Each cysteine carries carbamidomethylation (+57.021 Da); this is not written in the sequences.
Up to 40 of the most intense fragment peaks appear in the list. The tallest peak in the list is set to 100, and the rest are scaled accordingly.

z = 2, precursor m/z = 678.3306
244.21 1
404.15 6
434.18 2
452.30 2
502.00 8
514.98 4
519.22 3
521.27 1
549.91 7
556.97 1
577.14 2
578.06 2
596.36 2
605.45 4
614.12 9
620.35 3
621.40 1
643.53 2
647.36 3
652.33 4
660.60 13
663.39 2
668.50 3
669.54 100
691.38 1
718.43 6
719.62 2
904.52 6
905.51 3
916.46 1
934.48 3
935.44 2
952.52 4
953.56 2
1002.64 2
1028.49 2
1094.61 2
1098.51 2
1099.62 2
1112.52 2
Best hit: no reliable match
Precursor neutral mass: 1354.647 Da

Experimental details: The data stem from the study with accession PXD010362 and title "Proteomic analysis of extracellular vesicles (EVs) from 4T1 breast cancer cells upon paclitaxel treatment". In terms of species, the sample is from Mus musculus. Conditions of this sample: strain: 4T1; material: extracellular vesicles; treatment: paclitaxel; time: 72 h; medium: EV-depleted medium with 5% FBS. Measured on LTQ Orbitrap Elite. The fragment scans are low resolution (about ±0.5 m/z).